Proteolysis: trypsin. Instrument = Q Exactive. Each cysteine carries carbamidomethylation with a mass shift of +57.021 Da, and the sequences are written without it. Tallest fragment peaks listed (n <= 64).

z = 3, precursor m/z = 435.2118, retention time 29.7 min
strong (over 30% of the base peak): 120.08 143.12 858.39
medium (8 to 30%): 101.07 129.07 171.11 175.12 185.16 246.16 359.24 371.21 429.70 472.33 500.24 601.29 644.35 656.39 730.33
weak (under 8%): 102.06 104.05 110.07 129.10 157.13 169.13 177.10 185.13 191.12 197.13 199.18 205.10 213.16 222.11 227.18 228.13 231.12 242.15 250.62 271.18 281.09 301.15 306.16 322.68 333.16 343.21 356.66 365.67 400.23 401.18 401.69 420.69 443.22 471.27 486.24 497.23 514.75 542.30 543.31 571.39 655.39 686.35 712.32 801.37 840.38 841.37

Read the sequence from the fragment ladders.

Precursor m/z 435.2118, charge 3+, neutral mass 1302.614 Da.

y ladder as read from the C-terminus, with water plus a proton (19.018) as the base:
y1 175.12: +156.10 = R
y2 306.16: +131.04 = M
y3 443.22: +137.06 = H
y4 500.24: +57.02 = G
y5 601.29: +101.05 = T
y6 730.33: +129.04 = E
y7 801.37: +71.04 = A
y8 858.39: +57.02 = G
Step from the final y ion to the whole peptide (MH+): 445.23 = an unassigned stretch

b fragments, read from the N-terminus, starting with one proton (1.007):
b? 129.07: +128.06 = tentatively Q, or A + G, order unknown
b? 333.16: +204.09 = tentatively F + G, order unknown

The complement of y 858.39 lies 113.08 from b 333.16: L/I

Combined: <gap 128.06><gap 204.09>LGAETGHMR. These steps give only the mass of each gap. Each L may be isoleucine.

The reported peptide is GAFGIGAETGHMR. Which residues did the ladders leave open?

The gap of 128.06 is GA, calculated 128.059.
The gap of 204.09 is FG, calculated 204.090.
Its calculated mass is 1302.614 Da, and the precursor gives 1302.614.

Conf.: high
Peak annotations: 120.08 = imm. F; 858.39 = y8; 143.12 = int. GI-28; 101.07 = a2; 601.29 = y5; 429.70 = y8^2; 129.07 = b2; 730.33 = y6; 175.12 = y1; 500.24 = y4; 171.11 = int. GI; 228.13 = int. GIG; 301.15 = y5^2; 205.10 = int. FG; 356.66 = y6-18^2; 801.37 = y7; 102.06 = imm. E; 306.16 = y2; 104.05 = imm. M; 177.10 = int. FG-28; 443.22 = y3; 333.16 = b4; 514.75 = y10^2; 420.69 = y8-18^2; 486.24 = y9^2; 365.67 = y6^2; 712.32 = y6-18; 110.07 = imm. H; 250.62 = y4^2; 222.11 = y3^2; 840.38 = y8-18; 242.15 = int. IGA